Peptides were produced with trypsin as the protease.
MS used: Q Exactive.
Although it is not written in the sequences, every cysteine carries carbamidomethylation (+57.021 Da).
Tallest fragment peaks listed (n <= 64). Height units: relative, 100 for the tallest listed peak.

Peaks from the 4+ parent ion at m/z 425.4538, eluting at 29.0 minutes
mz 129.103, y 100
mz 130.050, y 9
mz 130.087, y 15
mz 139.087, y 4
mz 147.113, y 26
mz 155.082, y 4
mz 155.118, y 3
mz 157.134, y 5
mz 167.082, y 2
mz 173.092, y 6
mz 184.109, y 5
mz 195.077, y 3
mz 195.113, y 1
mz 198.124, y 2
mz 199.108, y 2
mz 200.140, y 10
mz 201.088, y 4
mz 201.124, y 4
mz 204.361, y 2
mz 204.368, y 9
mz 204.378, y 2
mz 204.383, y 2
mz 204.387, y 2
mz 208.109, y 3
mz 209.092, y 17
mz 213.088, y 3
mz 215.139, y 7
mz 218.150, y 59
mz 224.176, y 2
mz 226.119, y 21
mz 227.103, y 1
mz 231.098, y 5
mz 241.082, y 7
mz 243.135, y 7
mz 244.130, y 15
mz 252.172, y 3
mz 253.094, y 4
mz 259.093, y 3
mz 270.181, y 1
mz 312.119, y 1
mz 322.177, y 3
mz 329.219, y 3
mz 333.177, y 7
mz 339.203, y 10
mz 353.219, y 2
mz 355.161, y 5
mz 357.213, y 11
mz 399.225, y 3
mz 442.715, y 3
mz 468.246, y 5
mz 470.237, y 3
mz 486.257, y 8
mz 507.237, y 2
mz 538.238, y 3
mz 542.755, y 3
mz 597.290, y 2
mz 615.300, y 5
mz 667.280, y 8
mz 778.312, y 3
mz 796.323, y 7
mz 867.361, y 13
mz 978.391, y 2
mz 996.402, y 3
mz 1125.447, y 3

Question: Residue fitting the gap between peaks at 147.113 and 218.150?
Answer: The step is 71.037; alanine (A) has residue mass 71.037 and matches it.

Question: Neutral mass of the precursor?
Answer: 1697.786 Da, from (m/z − 1.00728) × 4.

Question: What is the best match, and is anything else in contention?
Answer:
1. DKIEEAEEREHDAK 99%

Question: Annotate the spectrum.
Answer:
y(1)-H2O+: 129.103
y(2)+: 218.150
y(1)+: 147.113
b(2)-H2O+: 226.119
b(2)+: 244.130
y(1)-NH3+: 130.087
b(3)+: 357.213
b(3)-H2O+: 339.203
y(2)-H2O+: 200.140
b(4)+: 486.257
internal IE-CO: 215.139
internal EE-H2O: 241.082
y(3)+: 333.177
internal IE: 243.135
internal EA-CO: 173.092
b(5)+: 615.300
internal EE-CO: 231.098
b(4)-H2O+: 468.246
internal EA: 201.088
internal HD: 253.094
y(2)-NH3+: 201.124
y(9)++: 542.755
internal EE: 259.093
y(4)+: 470.237
a(3)+: 329.219
y(7)++: 442.715
internal REHD: 538.238
y(8)++: 507.237
b(5)-H2O+: 597.290
b(2)-NH3+: 227.103

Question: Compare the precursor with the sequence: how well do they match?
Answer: The mass error is +0.3 ppm, as the calculated m/z is 425.4537.